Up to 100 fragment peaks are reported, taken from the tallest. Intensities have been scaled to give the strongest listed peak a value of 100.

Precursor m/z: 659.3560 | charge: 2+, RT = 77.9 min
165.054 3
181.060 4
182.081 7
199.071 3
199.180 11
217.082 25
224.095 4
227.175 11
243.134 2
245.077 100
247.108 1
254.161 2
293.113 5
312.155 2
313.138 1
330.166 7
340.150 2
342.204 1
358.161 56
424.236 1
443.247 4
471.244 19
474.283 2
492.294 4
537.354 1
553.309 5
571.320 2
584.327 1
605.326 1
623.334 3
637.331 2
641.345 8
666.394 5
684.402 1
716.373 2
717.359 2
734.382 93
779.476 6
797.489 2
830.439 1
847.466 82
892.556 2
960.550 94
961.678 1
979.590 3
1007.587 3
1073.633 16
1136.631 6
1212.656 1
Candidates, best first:
1) DEIILPRGLEY (prob. 0.99)
Modified residues: none | Formula: C60H96N14O19 | Calculated mass: 1316.6976 Da | Share of listed intensity explained: 90% | Bond coverage: 7 of 10 | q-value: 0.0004 | From protein: Tumor necrosis factor receptor superfamily member 17 (TNFRSF17, Q02223) | Residues: 111-121 | Organism: Homo sapiens | Neutral mass: 1316.697 Da | Stretches of unproven order: D1-E2, R7-L9
Assignments: y1 182.081, internal II-CO 199.180, a2 217.082, internal II 227.175, internal EI 243.134, b2 245.077, internal PR 254.161, y2-H2O 293.113, a3 330.166, b3-H2O 340.150, b3 358.161, y7^2+ 424.236, a4 443.247, b4 471.244, internal PRGLE 553.309, b5 584.327, y5 637.331, y6-H2O 716.373, y6-NH3 717.359, y6 734.382, y7-NH3 830.439, y7 847.466, y8 960.550, a9 979.590, b9 1007.587, y9 1073.633, b10 1136.631

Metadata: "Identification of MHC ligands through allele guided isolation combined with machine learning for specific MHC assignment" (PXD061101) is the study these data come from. Origin (species): Homo sapiens. Sample details: strain: LP-1; material: cell line MHC class I immunopeptides; extract: 20% acetonitrile C18 elution. Sample preparation did not include digestion with a protease. Recorded with HCD fragmentation (instrument: Q Exactive).